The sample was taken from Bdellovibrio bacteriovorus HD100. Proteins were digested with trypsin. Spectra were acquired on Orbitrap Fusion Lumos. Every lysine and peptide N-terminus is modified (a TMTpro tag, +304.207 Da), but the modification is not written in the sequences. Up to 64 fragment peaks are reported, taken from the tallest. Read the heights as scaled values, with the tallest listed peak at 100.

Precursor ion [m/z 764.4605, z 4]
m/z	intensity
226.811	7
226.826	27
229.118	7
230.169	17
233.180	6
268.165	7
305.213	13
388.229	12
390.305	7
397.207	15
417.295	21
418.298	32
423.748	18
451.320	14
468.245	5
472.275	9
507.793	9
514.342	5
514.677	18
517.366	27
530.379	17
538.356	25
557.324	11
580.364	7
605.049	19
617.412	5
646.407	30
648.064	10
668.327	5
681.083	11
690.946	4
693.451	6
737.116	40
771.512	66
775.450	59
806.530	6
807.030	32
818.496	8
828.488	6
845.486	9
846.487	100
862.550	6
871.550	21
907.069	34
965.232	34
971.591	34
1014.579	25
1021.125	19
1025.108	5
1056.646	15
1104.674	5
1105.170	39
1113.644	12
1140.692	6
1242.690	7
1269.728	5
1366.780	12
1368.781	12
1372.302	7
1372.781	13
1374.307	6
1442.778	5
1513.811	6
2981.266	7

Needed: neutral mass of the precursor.
3053.813 Da = 4 × (m/z − 1.00728).

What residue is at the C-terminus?
Lysine, symbol K.

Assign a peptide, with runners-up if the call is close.
LVEEAPAVEAEAPKKEK - 0.99

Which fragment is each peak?
internal VE at 229.118, internal PAV at 268.165, intact tag at 305.213, a1 at 390.305, internal PAVE at 397.207, b1 at 418.298, y1 at 451.320, internal PAVEA at 468.245, y5+++ at 514.677, b2 at 517.366, y6+++ at 538.356, y2 at 580.364, y8+++ at 605.049, b3 at 646.407, y9+++ at 648.064, y10+++ at 681.083, y12+++ at 737.116, y5++ at 771.512, b4 at 775.450, y6++ at 807.030, a5 at 818.496, b5 at 846.487, y7-H2O++ at 862.550, y7++ at 871.550, y8++ at 907.069, y9++ at 971.591, b7 at 1014.579, y10++ at 1021.125, y11++ at 1056.646, y12++ at 1105.170, b8 at 1113.644, y13++ at 1140.692, b9 at 1242.690, y15++ at 1269.728, b11 at 1442.778, b12 at 1513.811

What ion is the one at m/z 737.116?
The signal at m/z 737.116 corresponds to y12+++, namely the last 12 residues (PAVEAEAPKKEK), charge 3+.

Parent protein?
Uncharacterized protein (Bd0952, Q6MPA7), residues 110 to 126.

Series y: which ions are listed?
y1, y2, y5, y6, y7, y8, y9, y10, y11, y12, y13 and y15.

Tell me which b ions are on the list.
b1, b2, b3, b4, b5, b7, b8, b9, b11 and b12.